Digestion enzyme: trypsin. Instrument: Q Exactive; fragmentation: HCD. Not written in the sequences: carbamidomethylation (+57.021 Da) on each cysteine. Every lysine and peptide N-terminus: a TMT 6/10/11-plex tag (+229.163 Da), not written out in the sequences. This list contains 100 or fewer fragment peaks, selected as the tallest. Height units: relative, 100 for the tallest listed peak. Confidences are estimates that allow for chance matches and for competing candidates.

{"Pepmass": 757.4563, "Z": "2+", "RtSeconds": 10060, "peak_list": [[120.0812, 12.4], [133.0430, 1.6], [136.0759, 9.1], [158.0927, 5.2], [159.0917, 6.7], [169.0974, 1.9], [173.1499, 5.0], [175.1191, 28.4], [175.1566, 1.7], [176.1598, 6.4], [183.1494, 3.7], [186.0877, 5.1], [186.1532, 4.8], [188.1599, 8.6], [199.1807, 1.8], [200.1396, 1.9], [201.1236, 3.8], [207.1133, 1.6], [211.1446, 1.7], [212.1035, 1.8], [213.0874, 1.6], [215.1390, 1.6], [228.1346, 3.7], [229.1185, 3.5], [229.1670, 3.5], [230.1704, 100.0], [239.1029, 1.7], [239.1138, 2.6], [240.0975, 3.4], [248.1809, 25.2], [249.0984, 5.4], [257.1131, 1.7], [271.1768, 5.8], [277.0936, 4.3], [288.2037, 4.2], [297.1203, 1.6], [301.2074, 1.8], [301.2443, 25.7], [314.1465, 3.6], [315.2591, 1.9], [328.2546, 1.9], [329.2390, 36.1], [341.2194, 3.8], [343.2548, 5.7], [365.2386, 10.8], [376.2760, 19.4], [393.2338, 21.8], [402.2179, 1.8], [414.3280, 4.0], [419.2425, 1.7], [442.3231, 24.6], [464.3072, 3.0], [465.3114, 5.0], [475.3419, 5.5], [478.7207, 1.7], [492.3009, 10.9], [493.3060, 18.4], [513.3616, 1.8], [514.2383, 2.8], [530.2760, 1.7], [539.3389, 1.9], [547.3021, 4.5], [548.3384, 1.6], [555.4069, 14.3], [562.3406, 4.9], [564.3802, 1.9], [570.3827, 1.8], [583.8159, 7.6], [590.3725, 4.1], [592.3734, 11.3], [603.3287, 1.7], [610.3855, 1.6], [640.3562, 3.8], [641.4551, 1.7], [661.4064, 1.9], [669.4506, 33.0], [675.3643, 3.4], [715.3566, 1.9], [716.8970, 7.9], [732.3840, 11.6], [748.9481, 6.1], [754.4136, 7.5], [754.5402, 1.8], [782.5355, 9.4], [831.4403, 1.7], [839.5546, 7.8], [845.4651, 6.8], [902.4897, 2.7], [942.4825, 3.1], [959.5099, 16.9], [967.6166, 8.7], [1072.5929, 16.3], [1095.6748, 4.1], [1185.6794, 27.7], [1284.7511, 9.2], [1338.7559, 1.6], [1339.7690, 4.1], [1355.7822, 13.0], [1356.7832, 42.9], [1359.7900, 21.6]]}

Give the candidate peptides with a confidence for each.
1. VLLNIGQQMLR - 99%

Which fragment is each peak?
230.1704 -> tag ion, 329.2390 -> b1, 669.4506 -> b4, 175.1191 -> y1, 1185.6794 -> y10, 301.2443 -> a1, 442.3231 -> b2, 959.5099 -> y8, 1072.5929 -> y9, 555.4069 -> b3, 732.3840 -> y6, 782.5355 -> b5, 967.6166 -> b7, 839.5546 -> b6, 845.4651 -> y7, 748.9481 -> p-NH3++, 271.1768 -> y2-NH3, 158.0927 -> y1-NH3, 547.3021 -> y4, 288.2037 -> y2, 1095.6748 -> b8, 414.3280 -> a2, 341.2194 -> int LLN, 314.1465 -> int GQQ, 675.3643 -> y5, 942.4825 -> y8-NH3, 715.3566 -> y6-NH3, 754.5402 -> a5, 402.2179 -> y3-NH3, 641.4551 -> a4, 419.2425 -> y3, 530.2760 -> y4-NH3

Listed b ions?
b1, b2, b3, b4, b5, b6, b7 and b8.

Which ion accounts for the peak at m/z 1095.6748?
For m/z 1095.6748, the assignment is b8: the first 8 residues (VLLNIGQQ), charge 1+.